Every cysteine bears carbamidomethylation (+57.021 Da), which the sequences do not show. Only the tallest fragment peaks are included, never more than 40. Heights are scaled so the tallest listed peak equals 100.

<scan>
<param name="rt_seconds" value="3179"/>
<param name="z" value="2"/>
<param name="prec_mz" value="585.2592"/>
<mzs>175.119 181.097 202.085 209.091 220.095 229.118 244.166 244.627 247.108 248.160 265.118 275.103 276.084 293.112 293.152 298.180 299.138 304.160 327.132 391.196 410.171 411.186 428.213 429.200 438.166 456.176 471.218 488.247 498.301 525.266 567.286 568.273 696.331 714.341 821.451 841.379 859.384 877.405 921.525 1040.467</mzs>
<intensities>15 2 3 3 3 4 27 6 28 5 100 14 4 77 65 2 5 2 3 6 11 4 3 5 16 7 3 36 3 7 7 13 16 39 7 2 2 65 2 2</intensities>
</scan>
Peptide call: EYYEPPSER
Assignment confidence: 0.99
Other possibilities: none in contention
Theoretical neutral mass: 1168.5037 Da
Precursor mass error: +0.2 ppm
Bond coverage: 8 of 8
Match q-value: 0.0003
Source protein: Small ribosomal subunit protein bS21 (rpsU, O67028)
Position in protein: 36-44
Precursor neutral mass: 1168.504 Da
Residues whose order the peaks leave open: none
Annotation: 175.119: y1, 244.627: y4++, 265.118: a2, 275.103: b2-H2O, 293.112: b2, 293.152: y5++, 299.138: internal YY-CO, 304.160: y2, 327.132: internal YY, 391.196: y3, 411.186: internal EPPS, 438.166: b3-H2O, 456.176: b3, 471.218: y4-NH3, 488.247: y4, 567.286: y5-H2O, 568.273: y5-NH3, 696.331: y6-H2O, 714.341: y6, 877.405: y7, 1040.467: y8

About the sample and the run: The sample derives from Aquifex aeolicus. The proteins had been digested by trypsin. The fragmentation method was HCD, and the measurements were made on Q Exactive.